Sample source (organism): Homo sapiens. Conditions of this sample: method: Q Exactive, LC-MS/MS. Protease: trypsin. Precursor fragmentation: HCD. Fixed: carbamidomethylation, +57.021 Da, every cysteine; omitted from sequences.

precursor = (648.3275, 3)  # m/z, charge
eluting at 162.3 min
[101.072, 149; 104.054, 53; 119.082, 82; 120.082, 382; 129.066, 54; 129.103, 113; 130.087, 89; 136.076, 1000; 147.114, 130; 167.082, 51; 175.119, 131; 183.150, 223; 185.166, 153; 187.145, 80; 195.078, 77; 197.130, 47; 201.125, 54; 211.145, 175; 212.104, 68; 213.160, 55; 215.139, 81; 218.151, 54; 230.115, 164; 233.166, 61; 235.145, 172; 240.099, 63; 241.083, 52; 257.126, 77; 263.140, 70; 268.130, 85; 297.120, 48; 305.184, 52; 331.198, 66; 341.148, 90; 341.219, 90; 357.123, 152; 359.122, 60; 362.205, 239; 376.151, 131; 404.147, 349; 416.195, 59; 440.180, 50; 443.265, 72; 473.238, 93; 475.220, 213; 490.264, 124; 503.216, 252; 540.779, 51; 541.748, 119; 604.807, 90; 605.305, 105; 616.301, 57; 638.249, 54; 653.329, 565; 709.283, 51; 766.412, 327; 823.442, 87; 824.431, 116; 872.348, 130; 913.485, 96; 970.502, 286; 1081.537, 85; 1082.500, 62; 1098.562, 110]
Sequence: (pyro)-QEYVLTQQGFIYQGSAK [high, 99%]
Mods: cyclisation to pyroglutamate on the N-terminus
Formula: C89H131N21O28
Calculated mass: 1941.9472 Da
Precursor mass error: +6.9 ppm
Intensity explained: 72%
Cleavages seen: 14 of 16
Neutral mass: 1941.961 Da
Order taken from the database: Q1-E2, T6-Q7
Peak assignments:
imm. Q 101.072
imm. F 120.082
y1-H2O 129.103
y1-NH3 130.087
imm. Y 136.076
y1 147.114
internal VL-CO 185.166
internal LT-CO 187.145
internal LT-H2O 197.130
y2-NH3 201.125
internal TQ-H2O 212.104
internal VL 213.160
internal LT 215.139
y2 218.151
internal TQ 230.115
internal YV-CO 235.145
b2 241.083
internal QQ 257.126
internal YV 263.140
y3 305.184
y4 362.205
a3 376.151
b3 404.147
y5-NH3 473.238
a4 475.220
y5 490.264
b4 503.216
y10-H2O++ 540.779
y11-H2O++ 604.807
y11-NH3++ 605.305
b5 616.301
y6 653.329
y7 766.412
y8 913.485
y9 970.502
y10-NH3 1081.537
y10 1098.562